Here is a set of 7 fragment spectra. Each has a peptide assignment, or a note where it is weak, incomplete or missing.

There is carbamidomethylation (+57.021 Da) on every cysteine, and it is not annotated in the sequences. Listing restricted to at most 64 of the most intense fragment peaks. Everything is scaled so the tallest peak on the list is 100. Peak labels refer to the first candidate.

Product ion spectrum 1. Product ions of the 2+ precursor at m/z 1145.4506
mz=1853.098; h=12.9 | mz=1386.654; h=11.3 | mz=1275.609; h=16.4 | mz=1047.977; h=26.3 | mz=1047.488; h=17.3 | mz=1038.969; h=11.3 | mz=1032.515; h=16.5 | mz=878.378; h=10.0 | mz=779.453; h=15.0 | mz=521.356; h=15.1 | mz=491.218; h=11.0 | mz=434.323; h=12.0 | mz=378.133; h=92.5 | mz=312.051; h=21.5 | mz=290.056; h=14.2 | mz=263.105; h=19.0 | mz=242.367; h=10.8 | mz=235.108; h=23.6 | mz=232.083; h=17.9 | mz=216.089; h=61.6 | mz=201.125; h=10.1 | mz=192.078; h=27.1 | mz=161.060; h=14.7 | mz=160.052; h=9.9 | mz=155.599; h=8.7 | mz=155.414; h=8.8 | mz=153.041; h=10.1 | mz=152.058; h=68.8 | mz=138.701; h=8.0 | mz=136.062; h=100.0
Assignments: none
Ranking: no peptide assigned

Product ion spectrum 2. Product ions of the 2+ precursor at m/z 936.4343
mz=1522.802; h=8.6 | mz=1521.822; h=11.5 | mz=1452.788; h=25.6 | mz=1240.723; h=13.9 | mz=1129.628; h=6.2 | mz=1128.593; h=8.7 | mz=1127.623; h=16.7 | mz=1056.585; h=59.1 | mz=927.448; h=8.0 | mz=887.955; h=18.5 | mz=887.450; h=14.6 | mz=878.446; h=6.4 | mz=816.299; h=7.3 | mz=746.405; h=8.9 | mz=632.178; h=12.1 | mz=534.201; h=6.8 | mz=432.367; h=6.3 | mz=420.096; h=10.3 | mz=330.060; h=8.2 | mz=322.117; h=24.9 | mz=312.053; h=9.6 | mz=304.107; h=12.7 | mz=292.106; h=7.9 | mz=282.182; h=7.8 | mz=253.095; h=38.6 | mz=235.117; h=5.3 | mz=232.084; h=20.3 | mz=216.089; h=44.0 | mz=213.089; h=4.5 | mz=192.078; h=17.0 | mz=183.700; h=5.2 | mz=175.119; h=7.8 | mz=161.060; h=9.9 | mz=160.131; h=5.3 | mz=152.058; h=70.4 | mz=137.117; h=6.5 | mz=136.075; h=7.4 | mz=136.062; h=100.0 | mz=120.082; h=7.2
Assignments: none
Ranking: no reliable match

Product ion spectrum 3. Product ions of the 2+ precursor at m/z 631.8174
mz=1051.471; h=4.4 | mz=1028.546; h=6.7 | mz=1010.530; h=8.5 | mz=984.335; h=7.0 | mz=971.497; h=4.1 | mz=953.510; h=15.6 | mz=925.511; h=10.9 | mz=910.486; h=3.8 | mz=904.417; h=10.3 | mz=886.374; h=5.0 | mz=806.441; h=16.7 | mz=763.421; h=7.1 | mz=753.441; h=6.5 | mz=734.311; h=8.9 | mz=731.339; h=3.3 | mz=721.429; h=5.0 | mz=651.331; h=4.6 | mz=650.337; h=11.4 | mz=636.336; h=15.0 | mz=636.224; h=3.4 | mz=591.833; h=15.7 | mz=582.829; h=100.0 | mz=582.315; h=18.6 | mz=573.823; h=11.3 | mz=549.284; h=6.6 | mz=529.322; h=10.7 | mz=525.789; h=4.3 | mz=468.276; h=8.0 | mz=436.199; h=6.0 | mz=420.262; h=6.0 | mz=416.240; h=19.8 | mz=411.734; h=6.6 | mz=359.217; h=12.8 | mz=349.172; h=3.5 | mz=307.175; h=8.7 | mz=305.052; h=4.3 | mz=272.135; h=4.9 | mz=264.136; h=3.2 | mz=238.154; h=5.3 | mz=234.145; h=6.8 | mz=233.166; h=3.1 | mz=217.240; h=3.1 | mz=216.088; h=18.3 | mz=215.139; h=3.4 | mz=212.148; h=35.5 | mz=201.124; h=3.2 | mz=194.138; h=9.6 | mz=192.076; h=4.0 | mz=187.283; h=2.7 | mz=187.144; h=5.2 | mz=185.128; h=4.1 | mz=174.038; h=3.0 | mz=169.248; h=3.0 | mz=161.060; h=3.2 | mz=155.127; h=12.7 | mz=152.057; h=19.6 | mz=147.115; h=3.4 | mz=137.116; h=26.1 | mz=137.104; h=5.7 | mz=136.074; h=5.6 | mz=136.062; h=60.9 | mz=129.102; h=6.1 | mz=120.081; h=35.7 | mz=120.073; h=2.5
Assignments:
155.127,y1 +K[Label:13C(6)15N(2)]
212.148,y2 +G
359.217,y3 +F
416.240,y4 +G
529.322,y5 +I
238.154,b2 +R[Label:13C(6)15N(4)]A
734.311,b6
904.417,b8 +IG
137.116,y1-18
194.138,y2-18
307.175,b3-98
420.262,b4-98
636.336,b6-98
806.441,b8-98
953.510,b9-98
1010.530,b10-98
582.829,prec-98(2+)
201.124,internal LS
120.081,imm F
Ranking:
* R[Label:13C(6)15N(4)]AS[Phospho]LSEIGFGK[Label:13C(6)15N(2)] (confidence 0.85)
* R[Label:13C(6)15N(4)]ASLS[Phospho]EIGFGK[Label:13C(6)15N(2)] (confidence 0.10)
Calculated mass: 1261.6187 Da; Precursor error: +1.2 ppm; Matched intensity: 52%

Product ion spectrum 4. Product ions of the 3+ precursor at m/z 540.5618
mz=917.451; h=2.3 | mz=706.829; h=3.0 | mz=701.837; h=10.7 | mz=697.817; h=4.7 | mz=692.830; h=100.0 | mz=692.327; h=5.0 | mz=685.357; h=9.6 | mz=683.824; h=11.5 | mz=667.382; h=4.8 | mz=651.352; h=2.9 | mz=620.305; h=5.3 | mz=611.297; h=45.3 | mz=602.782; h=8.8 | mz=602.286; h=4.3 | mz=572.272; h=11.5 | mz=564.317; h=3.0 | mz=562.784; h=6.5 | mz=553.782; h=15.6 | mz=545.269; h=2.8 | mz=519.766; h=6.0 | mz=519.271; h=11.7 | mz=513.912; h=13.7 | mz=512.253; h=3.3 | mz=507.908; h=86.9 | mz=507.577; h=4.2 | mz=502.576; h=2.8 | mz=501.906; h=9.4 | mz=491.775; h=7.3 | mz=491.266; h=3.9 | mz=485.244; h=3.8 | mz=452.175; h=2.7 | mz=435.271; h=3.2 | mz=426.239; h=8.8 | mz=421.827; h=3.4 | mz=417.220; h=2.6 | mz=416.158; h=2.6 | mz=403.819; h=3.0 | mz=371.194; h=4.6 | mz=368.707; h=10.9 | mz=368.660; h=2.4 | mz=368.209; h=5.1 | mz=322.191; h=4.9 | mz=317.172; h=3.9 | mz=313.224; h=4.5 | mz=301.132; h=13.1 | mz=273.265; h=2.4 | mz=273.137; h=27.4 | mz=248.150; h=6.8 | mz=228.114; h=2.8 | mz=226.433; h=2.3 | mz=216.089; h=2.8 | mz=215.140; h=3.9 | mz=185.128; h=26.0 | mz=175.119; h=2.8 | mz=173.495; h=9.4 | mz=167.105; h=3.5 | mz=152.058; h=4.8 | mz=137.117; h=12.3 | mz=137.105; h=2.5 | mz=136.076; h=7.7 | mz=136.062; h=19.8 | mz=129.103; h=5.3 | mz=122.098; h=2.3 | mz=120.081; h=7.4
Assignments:
185.128,y1 +R[Label:13C(6)15N(4)]
371.194,y3 +GE
485.244,y4 +N
572.272,y5 +S
685.357,y6 +L
426.239,y7(2+) +R[Label:13C(6)15N(4)]
519.271,y9(2+) +GE
301.132,b2 +HY
416.158,b3 +D
553.782,y10-98(2+)
611.297,y11-98(2+)
692.830,y12-98(2+)
273.137,a2
507.908,prec-98(3+)
136.076,imm Y
519.766,y9(2+) M+1
Ranking:
* HYDS[Phospho]GER[Label:13C(6)15N(4)]LSNGER[Label:13C(6)15N(4)] (confidence 0.99)
Calculated mass: 1618.6640 Da; Precursor error: -0.3 ppm; Matched intensity: 60%

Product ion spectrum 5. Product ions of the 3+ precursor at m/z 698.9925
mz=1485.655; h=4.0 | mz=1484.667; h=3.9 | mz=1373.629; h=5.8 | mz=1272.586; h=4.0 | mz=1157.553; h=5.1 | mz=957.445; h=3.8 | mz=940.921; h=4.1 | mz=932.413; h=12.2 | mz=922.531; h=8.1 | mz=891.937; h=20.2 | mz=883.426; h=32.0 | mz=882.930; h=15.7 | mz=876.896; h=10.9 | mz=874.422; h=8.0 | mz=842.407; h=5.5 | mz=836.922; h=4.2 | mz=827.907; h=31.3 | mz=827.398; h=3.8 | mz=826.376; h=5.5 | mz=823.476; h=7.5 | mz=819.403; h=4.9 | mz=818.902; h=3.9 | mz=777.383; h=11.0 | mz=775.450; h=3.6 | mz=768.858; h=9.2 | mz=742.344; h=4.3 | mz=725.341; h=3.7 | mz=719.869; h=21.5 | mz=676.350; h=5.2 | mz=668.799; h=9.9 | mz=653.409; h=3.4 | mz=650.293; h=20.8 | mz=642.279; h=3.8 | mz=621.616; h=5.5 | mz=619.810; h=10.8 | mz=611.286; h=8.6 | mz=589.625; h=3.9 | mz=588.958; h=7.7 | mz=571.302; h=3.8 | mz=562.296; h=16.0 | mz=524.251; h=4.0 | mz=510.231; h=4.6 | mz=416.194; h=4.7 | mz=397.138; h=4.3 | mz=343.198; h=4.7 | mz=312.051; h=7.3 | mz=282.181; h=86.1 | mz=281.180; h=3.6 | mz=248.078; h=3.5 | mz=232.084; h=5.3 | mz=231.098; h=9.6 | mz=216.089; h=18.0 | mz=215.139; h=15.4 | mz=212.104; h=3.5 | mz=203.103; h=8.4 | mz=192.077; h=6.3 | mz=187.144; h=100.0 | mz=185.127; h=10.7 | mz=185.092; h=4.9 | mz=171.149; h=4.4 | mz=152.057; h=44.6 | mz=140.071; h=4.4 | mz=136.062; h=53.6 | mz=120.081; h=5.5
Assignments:
185.127,y1 +R[Label:13C(6)15N(4)]
282.181,y2 +P
611.286,y9(2+)
668.799,y10(2+) +D
725.341,y11(2+) +I
768.858,y12(2+) +S
826.376,y13(2+) +D
876.896,y14(2+) +T
940.921,y15(2+) +Q
215.139,b2 +TL
343.198,b3 +Q
874.422,b8
562.296,y9-98(2+)
619.810,y10-98(2+)
676.350,y11-98(2+)
719.869,y12-98(2+)
777.383,y13-98(2+)
827.907,y14-98(2+)
891.937,y15-98(2+)
932.413,y15-17(2+)
187.144,a2
203.103,internal ET-28
231.098,internal ET
120.081,imm F
Ranking:
* TLQTDSIDSFETQR[Label:13C(6)15N(4)]T[Phospho]PR[Label:13C(6)15N(4)] (confidence 0.75)
* TLQTDSIDS[Phospho]FETQR[Label:13C(6)15N(4)]TPR[Label:13C(6)15N(4)] (confidence 0.20)
* TLQTDSIDSFET[Phospho]QR[Label:13C(6)15N(4)]TPR[Label:13C(6)15N(4)] (confidence 0.05)

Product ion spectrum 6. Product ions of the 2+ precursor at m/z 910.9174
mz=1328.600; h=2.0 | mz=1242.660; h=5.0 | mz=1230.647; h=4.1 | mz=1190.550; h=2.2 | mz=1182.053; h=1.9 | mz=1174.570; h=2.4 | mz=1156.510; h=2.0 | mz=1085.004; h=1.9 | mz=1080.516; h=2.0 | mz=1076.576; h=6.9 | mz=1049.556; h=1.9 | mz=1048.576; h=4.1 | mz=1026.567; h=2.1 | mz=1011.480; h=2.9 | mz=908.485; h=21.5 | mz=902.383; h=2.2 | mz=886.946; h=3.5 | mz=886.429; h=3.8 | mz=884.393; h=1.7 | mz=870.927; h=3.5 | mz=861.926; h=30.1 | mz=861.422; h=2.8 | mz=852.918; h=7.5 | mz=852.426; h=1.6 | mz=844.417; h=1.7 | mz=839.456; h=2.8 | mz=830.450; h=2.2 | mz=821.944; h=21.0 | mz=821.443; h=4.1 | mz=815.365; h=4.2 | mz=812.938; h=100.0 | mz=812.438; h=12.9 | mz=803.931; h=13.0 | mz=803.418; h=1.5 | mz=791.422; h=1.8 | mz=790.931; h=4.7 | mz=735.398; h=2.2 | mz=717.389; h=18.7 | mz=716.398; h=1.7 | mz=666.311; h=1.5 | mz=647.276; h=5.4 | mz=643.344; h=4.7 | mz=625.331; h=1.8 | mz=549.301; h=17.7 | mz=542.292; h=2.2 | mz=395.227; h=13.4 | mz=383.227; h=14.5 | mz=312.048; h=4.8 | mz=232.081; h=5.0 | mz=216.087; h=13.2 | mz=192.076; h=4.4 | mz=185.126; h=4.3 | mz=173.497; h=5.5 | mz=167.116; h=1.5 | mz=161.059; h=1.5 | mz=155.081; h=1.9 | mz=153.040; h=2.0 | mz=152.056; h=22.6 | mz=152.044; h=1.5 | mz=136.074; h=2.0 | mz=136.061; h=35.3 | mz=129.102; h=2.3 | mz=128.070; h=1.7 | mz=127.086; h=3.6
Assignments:
185.126,y1 +R[Label:13C(6)15N(4)]
383.227,y3 +PT
647.276,y5 +PS[Phospho]
815.365,y7 +PA
395.227,b3 +R[Label:13C(6)15N(4)]ID
542.292,b4 +F
643.344,b5 +T
839.456,b7 +PV
1174.570,b10 +S[Phospho]PA
167.116,y1-18
549.301,y5-98
717.389,y7-98
884.393,y8-98
1080.516,y10-98
1328.600,y12-98
625.331,b5-18
821.443,b7-18
908.485,b8-98
1076.576,b10-98
861.926,prec-98(2+)
902.383,prec-17(2+)
Ranking:
* R[Label:13C(6)15N(4)]IDFTPVS[Phospho]PAPS[Phospho]PTR[Label:13C(6)15N(4)] (confidence 0.98)
Calculated mass: 1819.8174 Da; Precursor error: +1.6 ppm; Matched intensity: 34%

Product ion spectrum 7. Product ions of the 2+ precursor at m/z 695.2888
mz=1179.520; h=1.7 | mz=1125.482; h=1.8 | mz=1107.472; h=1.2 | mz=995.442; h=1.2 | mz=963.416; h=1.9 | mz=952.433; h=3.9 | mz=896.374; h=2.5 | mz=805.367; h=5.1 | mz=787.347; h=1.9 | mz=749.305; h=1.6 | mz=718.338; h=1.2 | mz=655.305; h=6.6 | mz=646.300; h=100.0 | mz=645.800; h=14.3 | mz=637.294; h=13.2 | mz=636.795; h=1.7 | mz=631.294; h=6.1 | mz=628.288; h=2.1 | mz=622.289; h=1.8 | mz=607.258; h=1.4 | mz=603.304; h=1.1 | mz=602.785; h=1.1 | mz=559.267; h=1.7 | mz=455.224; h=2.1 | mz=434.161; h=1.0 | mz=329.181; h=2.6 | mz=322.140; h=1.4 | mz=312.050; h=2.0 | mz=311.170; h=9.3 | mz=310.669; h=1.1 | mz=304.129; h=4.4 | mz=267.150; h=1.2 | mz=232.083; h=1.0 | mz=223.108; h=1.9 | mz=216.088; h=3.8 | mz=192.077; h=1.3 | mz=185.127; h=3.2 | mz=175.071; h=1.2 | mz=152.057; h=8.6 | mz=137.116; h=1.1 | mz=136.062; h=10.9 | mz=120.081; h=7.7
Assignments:
185.127,y1 +R[Label:13C(6)15N(4)]
329.181,y3 +GS
175.071,b2 +SS
322.140,b3 +F
311.170,y3-18
455.224,y5-98
559.267,y10-98(2+)
602.785,y11-98(2+)
304.129,b3-18
963.416,b9-98
1107.472,b11-98
646.300,prec-98(2+)
120.081,imm F
Ranking:
* SSFFSDR[Label:13C(6)15N(4)]GS[Phospho]GSR[Label:13C(6)15N(4)] (confidence 0.95)
Calculated mass: 1388.5625 Da; Precursor error: +0.4 ppm; Matched intensity: 57%

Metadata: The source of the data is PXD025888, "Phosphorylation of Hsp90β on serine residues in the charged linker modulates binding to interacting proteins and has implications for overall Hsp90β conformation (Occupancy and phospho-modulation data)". Material from Homo sapiens was analysed. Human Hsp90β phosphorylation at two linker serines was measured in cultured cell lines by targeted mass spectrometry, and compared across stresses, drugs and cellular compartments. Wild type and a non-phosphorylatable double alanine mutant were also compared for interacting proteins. These spectra were measured on Orbitrap Fusion.